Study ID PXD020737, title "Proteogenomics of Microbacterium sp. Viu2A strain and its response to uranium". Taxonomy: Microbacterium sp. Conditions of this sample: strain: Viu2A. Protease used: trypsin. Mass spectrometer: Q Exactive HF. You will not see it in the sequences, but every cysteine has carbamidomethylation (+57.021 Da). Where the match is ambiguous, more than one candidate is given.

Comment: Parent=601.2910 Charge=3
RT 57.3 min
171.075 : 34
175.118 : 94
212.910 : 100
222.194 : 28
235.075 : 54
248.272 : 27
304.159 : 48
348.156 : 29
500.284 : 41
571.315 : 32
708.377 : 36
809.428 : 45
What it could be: {"M(+15.99)SLAAGADM(+15.99)ITHAPLDR": "90%"}
Modified residues: oxidation on M1 and oxidation on M9
Formula: C74H124N22O26S2
Error: +0.7 ppm
Backbone bonds with an ion: 7 of 16
Neutral mass: 1800.851 Da
Peak assignments:
175.118 y1
235.075 b2
809.428 y7
500.284 y4
708.377 y6
171.075 b2-CH4SO
571.315 y5
348.156 b3